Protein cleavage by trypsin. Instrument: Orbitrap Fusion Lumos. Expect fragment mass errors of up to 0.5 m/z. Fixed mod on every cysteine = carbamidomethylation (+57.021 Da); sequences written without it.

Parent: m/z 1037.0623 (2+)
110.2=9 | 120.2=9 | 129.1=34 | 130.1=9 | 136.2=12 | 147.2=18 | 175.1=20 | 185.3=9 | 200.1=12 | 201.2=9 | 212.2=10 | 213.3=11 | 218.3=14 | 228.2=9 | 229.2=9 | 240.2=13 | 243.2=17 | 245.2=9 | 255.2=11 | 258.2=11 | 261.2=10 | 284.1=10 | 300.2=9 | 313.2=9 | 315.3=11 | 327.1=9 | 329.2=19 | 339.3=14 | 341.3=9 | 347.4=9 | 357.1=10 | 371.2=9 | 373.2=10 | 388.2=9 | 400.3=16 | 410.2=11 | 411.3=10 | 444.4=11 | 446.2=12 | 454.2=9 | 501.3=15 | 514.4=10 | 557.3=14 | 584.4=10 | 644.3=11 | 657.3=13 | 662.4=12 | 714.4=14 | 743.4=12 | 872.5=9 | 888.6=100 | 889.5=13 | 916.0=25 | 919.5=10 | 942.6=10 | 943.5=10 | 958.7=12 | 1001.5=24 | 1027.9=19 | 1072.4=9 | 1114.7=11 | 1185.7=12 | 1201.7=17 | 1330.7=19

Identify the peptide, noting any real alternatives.
IEKGESVESLIPEAFAVVR (0.99)

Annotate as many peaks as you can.
120.2 [F immonium]; 175.1 [y1+]; 243.2 [b2+]; 371.2 [b3+]; 373.2 [y3+]; 400.3 [a4+]; 410.2 [b4-H2O+]; 444.4 [y4+]; 501.3 [y9++]; 557.3 [b5+]; 644.3 [b6+]; 662.4 [y6+]; 743.4 [b7+]; 872.5 [b8+]; 888.6 [y8+]; 889.5 [y8+ M+1]; 916.0 [y17++]; 1001.5 [y9+]; 1072.4 [b10+]; 1114.7 [y10+]; 1185.7 [b11+]; 1201.7 [y11+]; 1330.7 [y12+]